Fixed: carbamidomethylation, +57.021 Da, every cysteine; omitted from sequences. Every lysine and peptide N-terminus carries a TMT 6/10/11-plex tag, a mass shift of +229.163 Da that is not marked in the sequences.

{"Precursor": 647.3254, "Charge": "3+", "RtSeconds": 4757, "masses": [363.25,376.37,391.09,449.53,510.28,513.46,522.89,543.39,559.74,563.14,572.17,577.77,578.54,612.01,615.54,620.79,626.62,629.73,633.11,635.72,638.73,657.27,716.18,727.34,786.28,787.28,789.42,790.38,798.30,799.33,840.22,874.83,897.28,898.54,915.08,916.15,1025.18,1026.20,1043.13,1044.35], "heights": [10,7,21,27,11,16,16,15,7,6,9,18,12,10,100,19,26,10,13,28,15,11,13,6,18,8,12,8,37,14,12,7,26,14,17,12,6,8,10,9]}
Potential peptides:
- ALEPSAVQEEFM[+15.9949]TSR - almost certain
Formula: C80[13C]4H135N20[15N]O29S
Error: -0.8 ppm
Share of listed intensity explained: 37%
Bond coverage: 8 of 14
From protein: DNA polymerase subunit gamma-1 (POLG, P54098)
Organism: Homo sapiens
Precursor neutral mass: 1938.954 Da
Stretches of unproven order: A1-E3, P4-S5, V7-E9, S14-R15
Explained peaks: 363.25 y(3) | 510.28 y(4) | 657.27 y(5) | 786.28 y(6) | 572.17 y(9)(2+) | 543.39 b(3) | 727.34 b(5) | 798.30 b(6) | 577.77 b(9)(2+) | 716.18 b(11)(2+) | 789.42 b(12)(2+) | 840.22 b(13)(2+) | 513.46 b(8)(2+) or y(8)-H2O(2+) | 897.28 b(7) or y(7)-H2O | 787.28 y(6) iso1 | 799.33 b(6) iso1

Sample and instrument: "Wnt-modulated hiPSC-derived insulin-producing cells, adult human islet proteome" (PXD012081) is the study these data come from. The specimen is from Homo sapiens. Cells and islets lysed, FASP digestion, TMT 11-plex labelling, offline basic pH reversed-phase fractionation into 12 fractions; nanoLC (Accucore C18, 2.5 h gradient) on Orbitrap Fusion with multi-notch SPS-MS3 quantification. Recorded for this sample: run type: fraction series; material: hiPSC-derived pancreatic endocrine cells and adult pancreatic islets (mixed in TMT pool); extract: basic pH reversed-phase peptide fraction. For digestion, trypsin was used. MS2 spectra: CID, acquired on Orbitrap Fusion. Fragment tolerance: 0.5 m/z.